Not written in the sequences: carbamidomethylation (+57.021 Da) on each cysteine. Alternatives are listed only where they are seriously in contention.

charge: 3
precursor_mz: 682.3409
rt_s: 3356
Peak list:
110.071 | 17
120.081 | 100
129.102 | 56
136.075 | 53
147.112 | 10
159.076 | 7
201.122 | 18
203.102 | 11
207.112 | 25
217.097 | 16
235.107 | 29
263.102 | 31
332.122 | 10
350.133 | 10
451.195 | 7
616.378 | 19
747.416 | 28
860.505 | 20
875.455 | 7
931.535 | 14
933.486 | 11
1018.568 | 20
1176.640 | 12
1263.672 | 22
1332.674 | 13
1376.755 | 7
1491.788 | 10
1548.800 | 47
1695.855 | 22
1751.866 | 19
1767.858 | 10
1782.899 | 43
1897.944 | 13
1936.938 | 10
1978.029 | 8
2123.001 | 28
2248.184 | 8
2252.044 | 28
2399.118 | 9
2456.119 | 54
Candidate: FDSFGDLSSASAIMGNAKVK - 99%
Monoisotopic mass: 2043.9935 Da
Bonds covered: 14 of 19
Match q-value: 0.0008
Fragment assignments:
120.081 imm. F
129.102 y1-H2O
147.112 y1
159.076 internal SA
201.122 internal LS
235.107 a2
263.102 b2
332.122 b3-H2O
350.133 b3
616.378 y6
747.416 y7
860.505 y8
931.535 y9
1018.568 y10
1176.640 y12
1263.672 y13
1376.755 y14
1491.788 y15
1548.800 y16
1695.855 y17
1782.899 y18
1897.944 y19

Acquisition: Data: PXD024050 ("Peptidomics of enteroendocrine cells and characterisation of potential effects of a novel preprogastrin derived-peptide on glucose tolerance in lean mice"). Species: Mus musculus. No protease was added before measurement. The measurements were made on Q Exactive.